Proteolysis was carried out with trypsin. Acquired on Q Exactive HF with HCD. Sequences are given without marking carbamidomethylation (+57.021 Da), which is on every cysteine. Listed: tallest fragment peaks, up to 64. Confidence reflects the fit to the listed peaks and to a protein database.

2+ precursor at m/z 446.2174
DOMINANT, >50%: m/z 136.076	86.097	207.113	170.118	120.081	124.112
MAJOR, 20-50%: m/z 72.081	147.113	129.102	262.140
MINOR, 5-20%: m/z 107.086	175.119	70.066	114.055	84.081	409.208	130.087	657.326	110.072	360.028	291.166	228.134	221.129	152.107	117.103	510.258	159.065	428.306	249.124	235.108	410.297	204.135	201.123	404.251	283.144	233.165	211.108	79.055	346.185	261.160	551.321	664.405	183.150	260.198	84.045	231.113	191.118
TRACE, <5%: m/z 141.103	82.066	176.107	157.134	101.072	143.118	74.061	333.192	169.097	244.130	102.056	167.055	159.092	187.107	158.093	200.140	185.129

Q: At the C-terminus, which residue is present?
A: The residue is lysine (K).

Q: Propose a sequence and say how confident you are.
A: AYFTFDK
P(correct): 99%

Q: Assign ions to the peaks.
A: [(136.076, "imm Y"), (207.113, "a2"), (120.081, "imm F"), (147.113, "y1"), (129.102, "y1-18"), (262.140, "y2"), (84.081, "imm K-17"), (409.208, "y3"), (130.087, "y1-17"), (657.326, "y5"), (510.258, "y4"), (235.108, "b2"), (74.061, "imm T"), (244.130, "y2-18")]
Probable second peptide in the scan: VQIFLSGK, charge 2, m/z 446.27; its peaks: y2 204.135, b2 228.134, y3 291.166, y4 404.251, y5 551.321, y6 664.405